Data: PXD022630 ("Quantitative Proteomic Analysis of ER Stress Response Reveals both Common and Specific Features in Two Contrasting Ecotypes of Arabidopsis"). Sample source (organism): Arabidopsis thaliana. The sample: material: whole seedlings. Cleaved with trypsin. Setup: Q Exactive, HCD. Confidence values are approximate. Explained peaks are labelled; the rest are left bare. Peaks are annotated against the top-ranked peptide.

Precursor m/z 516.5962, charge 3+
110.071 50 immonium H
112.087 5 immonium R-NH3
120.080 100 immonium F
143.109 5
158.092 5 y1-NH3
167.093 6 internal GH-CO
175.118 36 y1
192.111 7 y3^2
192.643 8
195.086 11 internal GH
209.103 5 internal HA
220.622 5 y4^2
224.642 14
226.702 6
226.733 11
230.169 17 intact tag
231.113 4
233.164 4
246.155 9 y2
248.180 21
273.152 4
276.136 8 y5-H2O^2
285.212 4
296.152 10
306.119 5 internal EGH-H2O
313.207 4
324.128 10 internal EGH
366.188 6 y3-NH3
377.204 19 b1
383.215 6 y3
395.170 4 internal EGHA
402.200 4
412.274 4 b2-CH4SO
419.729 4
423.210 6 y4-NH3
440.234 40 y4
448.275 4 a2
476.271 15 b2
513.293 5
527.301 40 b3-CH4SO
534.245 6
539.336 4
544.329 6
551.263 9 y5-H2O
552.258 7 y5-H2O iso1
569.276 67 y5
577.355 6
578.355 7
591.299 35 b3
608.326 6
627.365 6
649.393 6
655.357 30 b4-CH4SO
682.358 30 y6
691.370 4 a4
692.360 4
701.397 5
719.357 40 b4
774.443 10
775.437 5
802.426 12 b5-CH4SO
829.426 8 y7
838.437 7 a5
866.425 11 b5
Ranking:
1) [TMT6plex]-M[Oxidation]VDQFIEGHAR (prob. 99%)
Chemical formula: C64[13C]4H107N18[15N]O20S
Calculated monoisotopic mass: 1546.7765 Da
Precursor mass error: -6.3 ppm
Intensity explained: 79%
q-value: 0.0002
Observed mass: 1546.767 Da